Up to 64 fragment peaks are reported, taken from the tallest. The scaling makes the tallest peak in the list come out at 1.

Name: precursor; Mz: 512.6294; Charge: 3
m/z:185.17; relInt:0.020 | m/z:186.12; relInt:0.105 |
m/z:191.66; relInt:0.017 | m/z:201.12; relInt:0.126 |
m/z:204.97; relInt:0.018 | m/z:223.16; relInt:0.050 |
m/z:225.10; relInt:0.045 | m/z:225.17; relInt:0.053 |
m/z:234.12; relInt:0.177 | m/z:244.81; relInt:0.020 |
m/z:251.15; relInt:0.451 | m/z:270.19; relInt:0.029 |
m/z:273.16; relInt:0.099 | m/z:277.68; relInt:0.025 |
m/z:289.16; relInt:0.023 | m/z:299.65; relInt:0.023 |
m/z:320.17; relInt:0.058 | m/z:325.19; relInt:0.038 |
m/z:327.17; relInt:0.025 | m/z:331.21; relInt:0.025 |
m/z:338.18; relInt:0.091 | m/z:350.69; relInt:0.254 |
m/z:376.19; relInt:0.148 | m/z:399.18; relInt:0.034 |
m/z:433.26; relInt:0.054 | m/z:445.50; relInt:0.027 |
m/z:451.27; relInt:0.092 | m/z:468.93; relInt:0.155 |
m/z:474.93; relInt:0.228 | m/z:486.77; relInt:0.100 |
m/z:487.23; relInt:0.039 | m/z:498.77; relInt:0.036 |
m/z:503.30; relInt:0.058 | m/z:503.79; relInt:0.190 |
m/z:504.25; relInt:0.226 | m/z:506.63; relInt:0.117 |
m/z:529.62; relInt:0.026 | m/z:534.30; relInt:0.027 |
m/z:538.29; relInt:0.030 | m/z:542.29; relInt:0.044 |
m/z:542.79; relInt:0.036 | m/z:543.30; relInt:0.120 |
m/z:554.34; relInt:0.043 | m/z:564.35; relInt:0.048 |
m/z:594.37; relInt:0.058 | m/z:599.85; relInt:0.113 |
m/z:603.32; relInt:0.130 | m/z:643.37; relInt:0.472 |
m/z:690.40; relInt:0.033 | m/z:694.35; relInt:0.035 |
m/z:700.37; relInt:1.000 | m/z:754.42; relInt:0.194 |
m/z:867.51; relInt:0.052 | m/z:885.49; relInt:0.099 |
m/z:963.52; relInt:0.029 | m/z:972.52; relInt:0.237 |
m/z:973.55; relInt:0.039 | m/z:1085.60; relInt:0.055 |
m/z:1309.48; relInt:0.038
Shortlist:
#1 IHSLLSGKPVQSGGR, probability 99%
Mods: none; Formula: C66H114N22O20; Calculated mass: 1534.8580 Da; Matched intensity: 75%; Protein: mRNA export factor GLE1 (GLE1, Q53GS7); Residues: 448-462; Protein's organism: Homo sapiens
Explained peaks: y7+ 700.37; y13++ 643.37; b2+ 251.15; y7++ 350.69; y10+ 972.52; y14+++ 474.93; y5+ 504.25; y4+ 376.19; y6+ 603.32; int. SL 201.12; y11++ 543.30; p-H2O+++ 506.63; y12++ 599.85; int. GK 186.12; y10++ 486.77; int. SGK 273.16; y9+ 885.49; b4+ 451.27; b3+ 338.18; b3-H2O+ 320.17; y11+ 1085.60; b4-H2O+ 433.26; a2+ 223.16; b5+ 564.35; int. HS 225.10; y5-NH3+ 487.23; int. PVQ 325.19; b7-H2O+ 690.40; y11-H2O++ 534.30; y3+ 289.16

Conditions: Sample: Homo sapiens. Digest: trypsin. Method used for fragmentation: HCD.